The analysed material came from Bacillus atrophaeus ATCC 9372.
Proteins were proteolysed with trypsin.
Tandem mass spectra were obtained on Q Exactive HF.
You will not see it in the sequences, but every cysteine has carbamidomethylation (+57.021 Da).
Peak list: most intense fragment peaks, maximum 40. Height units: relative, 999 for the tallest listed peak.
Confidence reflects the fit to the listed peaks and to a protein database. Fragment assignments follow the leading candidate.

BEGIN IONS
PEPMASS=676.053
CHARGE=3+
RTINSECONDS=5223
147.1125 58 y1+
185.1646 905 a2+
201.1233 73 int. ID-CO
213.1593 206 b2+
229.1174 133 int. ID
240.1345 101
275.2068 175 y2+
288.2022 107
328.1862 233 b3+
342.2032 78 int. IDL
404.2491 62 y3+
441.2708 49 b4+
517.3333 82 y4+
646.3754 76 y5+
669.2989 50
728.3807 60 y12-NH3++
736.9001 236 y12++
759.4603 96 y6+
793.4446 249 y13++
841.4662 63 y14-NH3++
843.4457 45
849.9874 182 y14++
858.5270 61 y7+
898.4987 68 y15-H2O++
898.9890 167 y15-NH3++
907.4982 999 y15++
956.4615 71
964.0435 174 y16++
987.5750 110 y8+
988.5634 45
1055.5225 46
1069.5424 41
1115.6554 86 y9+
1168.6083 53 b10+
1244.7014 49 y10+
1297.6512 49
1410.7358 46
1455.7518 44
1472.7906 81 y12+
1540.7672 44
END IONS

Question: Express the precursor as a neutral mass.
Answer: Evaluating 3 × (m/z − 1.00728) gives 2025.137 Da.

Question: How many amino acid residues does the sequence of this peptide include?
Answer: Number of residues: 17.

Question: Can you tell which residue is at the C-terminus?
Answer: Lysine, symbol K.

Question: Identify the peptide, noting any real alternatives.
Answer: VIDLINNEKEVLEIEKK
Match probability: 99%

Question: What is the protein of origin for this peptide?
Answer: Lon protease (lon, A0ABM5LZH6), residues 194 to 210.

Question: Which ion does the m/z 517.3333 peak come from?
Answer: The peak at m/z 517.3333 belongs to y4+, i.e. the last 4 residues (IEKK), charge 1+.

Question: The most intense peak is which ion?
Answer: That's y15++ at m/z 907.4982, in other words the last 15 residues (DLINNEKEVLEIEKK), charge 2+.

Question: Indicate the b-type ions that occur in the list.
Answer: b2, b3, b4 and b10.